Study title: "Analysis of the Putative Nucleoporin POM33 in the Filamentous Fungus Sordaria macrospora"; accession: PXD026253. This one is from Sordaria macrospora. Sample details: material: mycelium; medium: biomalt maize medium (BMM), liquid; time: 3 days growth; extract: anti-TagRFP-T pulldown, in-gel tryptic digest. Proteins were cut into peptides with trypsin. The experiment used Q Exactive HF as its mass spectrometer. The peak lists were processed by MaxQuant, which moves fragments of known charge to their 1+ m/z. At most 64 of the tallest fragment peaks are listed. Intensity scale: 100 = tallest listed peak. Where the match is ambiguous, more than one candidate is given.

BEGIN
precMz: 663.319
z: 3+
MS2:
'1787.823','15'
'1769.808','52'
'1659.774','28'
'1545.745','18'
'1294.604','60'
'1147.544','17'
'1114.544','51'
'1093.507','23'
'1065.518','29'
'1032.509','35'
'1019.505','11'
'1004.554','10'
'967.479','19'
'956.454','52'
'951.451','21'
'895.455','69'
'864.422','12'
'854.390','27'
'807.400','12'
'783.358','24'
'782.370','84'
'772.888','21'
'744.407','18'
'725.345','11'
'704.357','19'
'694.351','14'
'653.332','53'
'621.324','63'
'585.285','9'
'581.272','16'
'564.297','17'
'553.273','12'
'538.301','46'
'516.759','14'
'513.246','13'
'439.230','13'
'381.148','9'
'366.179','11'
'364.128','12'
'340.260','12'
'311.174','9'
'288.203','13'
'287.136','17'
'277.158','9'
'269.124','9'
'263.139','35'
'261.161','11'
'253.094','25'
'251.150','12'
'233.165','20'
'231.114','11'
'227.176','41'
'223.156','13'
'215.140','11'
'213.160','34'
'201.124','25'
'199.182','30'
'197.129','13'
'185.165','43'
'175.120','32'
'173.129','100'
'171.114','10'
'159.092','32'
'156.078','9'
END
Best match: SLQDHIFDHLEDVTYR
Assignment confidence: 99%
PTMs: none
Formula: C88H130N24O29
Monoisotopic mass: 1986.9436 Da
Cleavages seen: 13 of 15
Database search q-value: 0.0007
Source protein: Uncharacterized protein (SMACR_02783, A0A8S8ZXV3)
Marked peaks: {"173.13": "a2", "175.12": "y1", "201.12": "b2", "223.16": "HI-CO internal", "233.17": "IF-CO internal", "251.15": "HI internal", "253.09": "DH internal", "261.16": "IF internal", "311.17": "b3-H2O", "366.18": "DHI internal", "439.23": "y3", "513.25": "DHIF internal", "516.76": "y8++", "538.30": "y4", "553.27": "a5", "581.27": "b5", "653.33": "y5", "694.35": "b6", "704.36": "y11++", "772.89": "y12++", "782.37": "y6", "895.46": "y7", "956.45": "b8", "1032.51": "y8", "1065.52": "a9", "1093.51": "b9", "1147.54": "y9", "1294.60": "y10", "1659.77": "y13", "1769.81": "y14-H2O", "1787.82": "y14"}